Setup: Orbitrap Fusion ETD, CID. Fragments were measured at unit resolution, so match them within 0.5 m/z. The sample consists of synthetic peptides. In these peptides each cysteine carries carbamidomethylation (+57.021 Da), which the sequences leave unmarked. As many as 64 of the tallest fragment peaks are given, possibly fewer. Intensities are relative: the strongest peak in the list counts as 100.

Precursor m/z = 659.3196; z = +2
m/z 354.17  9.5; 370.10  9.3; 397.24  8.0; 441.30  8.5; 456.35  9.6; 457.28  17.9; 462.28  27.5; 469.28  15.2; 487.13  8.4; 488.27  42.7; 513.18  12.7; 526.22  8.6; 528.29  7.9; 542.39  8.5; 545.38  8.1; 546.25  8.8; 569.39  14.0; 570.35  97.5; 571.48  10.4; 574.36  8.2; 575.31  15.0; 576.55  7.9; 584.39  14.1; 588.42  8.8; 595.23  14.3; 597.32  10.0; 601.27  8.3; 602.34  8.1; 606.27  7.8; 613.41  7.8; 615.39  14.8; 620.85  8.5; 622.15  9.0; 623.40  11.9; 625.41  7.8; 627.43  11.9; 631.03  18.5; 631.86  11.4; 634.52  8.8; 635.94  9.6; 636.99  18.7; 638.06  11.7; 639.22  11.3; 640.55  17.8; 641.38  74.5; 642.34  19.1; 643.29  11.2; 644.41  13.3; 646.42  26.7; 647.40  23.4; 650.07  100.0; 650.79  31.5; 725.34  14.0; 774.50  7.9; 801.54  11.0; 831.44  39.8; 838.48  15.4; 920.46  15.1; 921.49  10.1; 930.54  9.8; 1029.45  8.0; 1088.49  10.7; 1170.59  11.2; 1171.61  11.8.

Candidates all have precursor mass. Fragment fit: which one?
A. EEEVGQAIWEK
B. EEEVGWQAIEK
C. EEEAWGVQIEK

A, namely EEEVGQAIWEK. Compare the matched b and y ions: 9 for A, 7 for B and 4 for C.

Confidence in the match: near certain, 99%
Matched peaks: 370.10 b3-H2O, 462.28 y3, 469.28 b4-H2O, 487.13 b4, 526.22 b5-H2O, 575.31 y4, 646.42 y5, 650.07 precursor-H2O^2, 725.34 b7-H2O, 774.50 y6, 831.44 y7, 838.48 b8-H2O, 930.54 y8, 1170.59 y10-H2O, 1171.61 b10 or y10-NH3